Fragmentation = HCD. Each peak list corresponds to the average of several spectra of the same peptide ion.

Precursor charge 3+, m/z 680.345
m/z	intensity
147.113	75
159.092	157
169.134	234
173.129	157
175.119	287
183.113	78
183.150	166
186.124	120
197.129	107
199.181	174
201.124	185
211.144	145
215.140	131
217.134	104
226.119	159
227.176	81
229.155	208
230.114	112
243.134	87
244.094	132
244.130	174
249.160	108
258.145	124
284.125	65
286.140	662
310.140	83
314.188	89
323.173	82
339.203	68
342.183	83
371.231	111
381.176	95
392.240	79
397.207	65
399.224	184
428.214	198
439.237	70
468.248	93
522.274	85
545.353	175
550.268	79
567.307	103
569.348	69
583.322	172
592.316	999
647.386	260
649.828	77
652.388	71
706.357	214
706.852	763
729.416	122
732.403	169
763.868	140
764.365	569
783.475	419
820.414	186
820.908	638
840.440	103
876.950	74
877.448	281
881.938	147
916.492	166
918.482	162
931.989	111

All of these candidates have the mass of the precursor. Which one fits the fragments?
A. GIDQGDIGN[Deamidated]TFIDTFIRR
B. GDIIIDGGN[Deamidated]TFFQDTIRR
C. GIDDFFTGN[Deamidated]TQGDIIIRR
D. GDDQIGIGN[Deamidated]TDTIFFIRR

B fits best. The counts of b and y ions that match are 3 for A, 10 for B, 3 for C and 1 for D.

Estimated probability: 99%
Identified fragments:
175.119 y1+
545.353 y4+
592.316 y9++
649.828 y10++
706.852 y12++
764.365 y13++
820.908 y14++
877.448 y15++
286.140 b3+
399.224 b4+
918.482 y7-NH3+
258.145 a3+
371.231 a4+
197.129 TI-H2O internal
199.181 II-CO internal
215.140 TI internal
227.176 II internal
244.094 QD internal